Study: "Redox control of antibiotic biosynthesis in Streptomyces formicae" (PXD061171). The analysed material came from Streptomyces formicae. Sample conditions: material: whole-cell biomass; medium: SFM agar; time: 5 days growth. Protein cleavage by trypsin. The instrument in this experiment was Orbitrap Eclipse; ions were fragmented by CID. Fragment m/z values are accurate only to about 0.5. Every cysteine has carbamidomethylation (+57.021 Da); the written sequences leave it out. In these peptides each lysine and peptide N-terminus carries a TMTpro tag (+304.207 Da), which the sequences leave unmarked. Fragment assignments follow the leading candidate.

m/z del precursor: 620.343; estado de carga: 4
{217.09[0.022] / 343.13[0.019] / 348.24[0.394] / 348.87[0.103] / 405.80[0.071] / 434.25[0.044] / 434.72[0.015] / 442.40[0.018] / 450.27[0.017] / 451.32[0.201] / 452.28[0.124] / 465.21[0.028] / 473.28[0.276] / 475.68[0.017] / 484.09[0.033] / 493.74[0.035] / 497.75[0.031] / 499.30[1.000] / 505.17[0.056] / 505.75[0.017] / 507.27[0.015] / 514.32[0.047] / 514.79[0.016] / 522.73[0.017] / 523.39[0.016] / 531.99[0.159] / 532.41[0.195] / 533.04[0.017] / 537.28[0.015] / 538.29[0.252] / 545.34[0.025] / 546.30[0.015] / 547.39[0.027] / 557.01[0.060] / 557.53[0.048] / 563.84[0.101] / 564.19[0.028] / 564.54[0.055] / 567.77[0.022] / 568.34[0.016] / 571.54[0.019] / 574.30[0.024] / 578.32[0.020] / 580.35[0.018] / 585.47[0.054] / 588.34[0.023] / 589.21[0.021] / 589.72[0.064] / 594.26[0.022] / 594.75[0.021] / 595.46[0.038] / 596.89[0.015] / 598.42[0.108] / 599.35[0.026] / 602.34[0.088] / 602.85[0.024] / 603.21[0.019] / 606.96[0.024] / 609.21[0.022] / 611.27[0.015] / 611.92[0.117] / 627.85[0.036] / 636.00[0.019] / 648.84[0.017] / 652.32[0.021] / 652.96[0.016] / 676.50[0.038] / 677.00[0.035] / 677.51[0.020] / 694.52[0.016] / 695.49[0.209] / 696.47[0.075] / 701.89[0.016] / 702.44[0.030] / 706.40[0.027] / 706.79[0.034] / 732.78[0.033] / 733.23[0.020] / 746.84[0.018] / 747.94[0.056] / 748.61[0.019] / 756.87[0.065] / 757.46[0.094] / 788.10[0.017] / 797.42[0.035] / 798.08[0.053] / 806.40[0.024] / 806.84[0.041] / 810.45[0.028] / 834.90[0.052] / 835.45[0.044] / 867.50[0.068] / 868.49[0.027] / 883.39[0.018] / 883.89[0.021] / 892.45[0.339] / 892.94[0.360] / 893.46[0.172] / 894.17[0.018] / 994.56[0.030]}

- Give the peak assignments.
  451.32 [y1]; 598.42 [y2]; 695.49 [y3]; 348.24 [y3++]; 810.45 [y4]; 867.50 [y5]; 578.32 [b3]; 563.84 [b9++]; 892.94 [b16++]; 599.35 [y2 isotope]; 696.47 [y3 isotope]; 868.49 [y5 isotope]

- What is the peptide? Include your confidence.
  GSEAHAAVVIGDTVGDPFK
Reliability: 99%
Alternative assignments: none close

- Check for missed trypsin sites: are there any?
  No site was missed.

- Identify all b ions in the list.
  b3, b9 and b16.

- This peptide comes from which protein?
  K(+)-insensitive pyrophosphate-energized proton pump (hppA, A0A291QC56), residues 699 to 717.

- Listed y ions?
  y1, y2, y3, y4 and y5.